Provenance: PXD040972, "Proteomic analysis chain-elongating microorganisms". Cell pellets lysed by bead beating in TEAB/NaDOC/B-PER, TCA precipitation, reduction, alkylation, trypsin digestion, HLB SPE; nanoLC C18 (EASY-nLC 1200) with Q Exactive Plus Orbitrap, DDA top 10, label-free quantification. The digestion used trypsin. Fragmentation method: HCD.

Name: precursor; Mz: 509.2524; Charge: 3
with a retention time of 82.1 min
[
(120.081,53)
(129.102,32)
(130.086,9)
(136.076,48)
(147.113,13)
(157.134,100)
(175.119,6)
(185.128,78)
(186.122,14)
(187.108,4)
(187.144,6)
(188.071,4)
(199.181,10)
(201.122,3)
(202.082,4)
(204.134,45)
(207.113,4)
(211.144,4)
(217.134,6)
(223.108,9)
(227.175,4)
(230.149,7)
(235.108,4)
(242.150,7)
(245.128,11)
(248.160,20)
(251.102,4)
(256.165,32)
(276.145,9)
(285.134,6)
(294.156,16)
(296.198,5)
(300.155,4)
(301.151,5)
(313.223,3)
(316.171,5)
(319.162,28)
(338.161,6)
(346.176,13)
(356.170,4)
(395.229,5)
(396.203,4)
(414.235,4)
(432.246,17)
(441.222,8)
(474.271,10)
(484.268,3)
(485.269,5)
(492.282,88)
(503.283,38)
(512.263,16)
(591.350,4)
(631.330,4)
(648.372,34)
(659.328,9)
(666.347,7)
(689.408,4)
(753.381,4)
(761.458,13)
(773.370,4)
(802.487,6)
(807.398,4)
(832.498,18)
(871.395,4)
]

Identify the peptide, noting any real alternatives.
GVHFAFNSYALDGK
Probability: 0.99
Also possible: n/a

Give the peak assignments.
120.08 [Imm-F]; 136.08 [Imm-Y]; 204.13 [y2]; 503.28 [y5]; 129.10 [a2]; 319.16 [y3]; 432.25 [y4]; 512.26 [b5]; 294.16 [b3]; 186.12 [y2-H2O]; 147.11 [y1]; 130.09 [y1-NH3]; 276.15 [b3-H2O]; 659.33 [b6]; 441.22 [b4]; 666.35 [y6]; 301.15 [y3-H2O]; 485.27 [y5-H2O]; 300.16 [ALD internal]; 187.11 [y2-NH3]; 414.24 [y4-H2O]; 356.17 [HFA internal]; 753.38 [y7]; 773.37 [b7]; 484.27 [a5]